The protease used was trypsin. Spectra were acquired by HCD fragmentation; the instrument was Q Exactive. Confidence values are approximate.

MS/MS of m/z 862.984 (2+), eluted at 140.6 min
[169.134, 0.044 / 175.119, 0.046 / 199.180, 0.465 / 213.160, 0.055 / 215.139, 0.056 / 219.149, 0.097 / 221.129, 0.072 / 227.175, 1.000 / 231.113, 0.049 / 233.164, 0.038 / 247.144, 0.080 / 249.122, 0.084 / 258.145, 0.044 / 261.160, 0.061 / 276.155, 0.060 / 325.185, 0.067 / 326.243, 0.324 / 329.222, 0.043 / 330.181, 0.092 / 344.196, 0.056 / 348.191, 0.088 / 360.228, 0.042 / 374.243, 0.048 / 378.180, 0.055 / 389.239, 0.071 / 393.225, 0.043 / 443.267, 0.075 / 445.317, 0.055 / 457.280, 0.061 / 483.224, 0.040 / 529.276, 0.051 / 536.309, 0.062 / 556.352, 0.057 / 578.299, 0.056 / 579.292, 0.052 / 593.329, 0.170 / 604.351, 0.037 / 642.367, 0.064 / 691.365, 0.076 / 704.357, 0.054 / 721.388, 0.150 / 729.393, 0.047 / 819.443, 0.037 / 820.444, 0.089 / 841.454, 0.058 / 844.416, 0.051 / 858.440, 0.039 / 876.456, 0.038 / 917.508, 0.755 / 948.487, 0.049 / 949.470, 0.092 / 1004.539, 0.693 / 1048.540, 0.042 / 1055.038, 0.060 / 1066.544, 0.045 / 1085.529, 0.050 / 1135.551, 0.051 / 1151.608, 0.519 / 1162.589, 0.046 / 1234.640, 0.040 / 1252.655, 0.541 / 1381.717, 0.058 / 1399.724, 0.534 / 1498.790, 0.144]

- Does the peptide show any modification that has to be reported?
  No, none to report.

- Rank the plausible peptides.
    LLVFTFSPVQGFIEK, probability 0.99

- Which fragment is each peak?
  a2 199.180, internal-LV 213.160, internal-VF-28 219.149, internal-FT-28 221.129, b2 227.175, internal-FT-18 231.113, internal-FI-28 233.164, internal-VF 247.144, internal-FT 249.122, y2-18 258.145, internal-FI 261.160, y2 276.155, internal-PVQ 325.185, b3 326.243, internal-VFT-18 330.181, internal-VFT 348.191, internal-LVF 360.228, y3 389.239, internal-FTFS 483.224, internal-PVQGF 529.276, y4 536.309, b5-18 556.352, y5 593.329, y12-18^2 691.365, y6-17 704.357, y6 721.388, y8 917.508, y9 1004.539, y10 1151.608, y11-18 1234.640, y11 1252.655, y12-18 1381.717, y12 1399.724, y13 1498.790

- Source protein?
  GGDEF domain-containing protein (aq_387, O66708), residues 3 to 17.

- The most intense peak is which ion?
  The ion observed at m/z 227.175 is b2. It represents the first 2 residues (LL), charge 1+.

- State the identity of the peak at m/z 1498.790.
  The ion y13 gives the peak at m/z 1498.790; it corresponds to the last 13 residues (VFTFSPVQGFIEK), charge 1+.